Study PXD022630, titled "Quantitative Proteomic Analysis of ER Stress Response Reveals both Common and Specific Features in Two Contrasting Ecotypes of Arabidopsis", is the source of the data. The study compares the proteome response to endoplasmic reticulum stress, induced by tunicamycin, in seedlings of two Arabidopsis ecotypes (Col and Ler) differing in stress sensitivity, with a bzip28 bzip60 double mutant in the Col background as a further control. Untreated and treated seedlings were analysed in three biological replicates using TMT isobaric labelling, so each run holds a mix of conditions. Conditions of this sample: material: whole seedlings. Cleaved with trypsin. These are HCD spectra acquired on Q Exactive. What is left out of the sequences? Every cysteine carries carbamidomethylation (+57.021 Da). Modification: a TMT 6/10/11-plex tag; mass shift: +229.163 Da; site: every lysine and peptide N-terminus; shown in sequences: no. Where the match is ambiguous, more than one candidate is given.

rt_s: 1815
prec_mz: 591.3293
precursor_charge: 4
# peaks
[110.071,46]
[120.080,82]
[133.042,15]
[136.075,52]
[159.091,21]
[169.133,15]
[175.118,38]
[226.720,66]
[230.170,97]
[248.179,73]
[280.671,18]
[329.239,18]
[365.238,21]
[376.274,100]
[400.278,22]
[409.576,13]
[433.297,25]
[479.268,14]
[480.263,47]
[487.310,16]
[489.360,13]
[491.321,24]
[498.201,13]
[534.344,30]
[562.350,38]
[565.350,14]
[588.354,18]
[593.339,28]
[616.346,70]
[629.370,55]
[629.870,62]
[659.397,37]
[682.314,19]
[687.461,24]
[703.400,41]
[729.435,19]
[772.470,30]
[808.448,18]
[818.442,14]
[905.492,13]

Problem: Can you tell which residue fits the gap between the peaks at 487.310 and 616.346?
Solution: The observed gap, 129.036, agrees with the residue mass of glutamate (E), 129.043.

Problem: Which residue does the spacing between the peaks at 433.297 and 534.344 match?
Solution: The gap comes to 101.047. The residue that fits is threonine (T), residue mass 101.048.

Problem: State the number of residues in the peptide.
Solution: A total of 17 residues.

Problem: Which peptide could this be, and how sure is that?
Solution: VASEINDFPVREEITGK
Est. probability: 0.99

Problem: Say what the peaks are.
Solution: 376.274 is y1 | 433.297 is y2 | 534.344 is y3 | 629.370 is y9++ | 329.239 is b1 | 400.278 is b2 | 487.310 is b3 | 616.346 is b4 | 729.435 is b5 | 808.448 is y12-H2O++ | 588.354 is a4 | 120.080 is Imm-F | 230.170 is cleaved tag | 629.870 is y9++ isotope

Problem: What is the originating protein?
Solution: NADPH-dependent aldehyde reductase-like protein, chloroplastic (At3g03980, Q9SQR4), residues 57 to 73 (shared; other genes: 1).

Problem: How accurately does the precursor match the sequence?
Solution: Calculated m/z 591.3309 implies an error of -2.7 ppm.

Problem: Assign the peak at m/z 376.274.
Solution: Ion y1 is the peak at m/z 376.274: the last residue (K), charge 1+.

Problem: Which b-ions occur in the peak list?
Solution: b1, b2, b3, b4 and b5.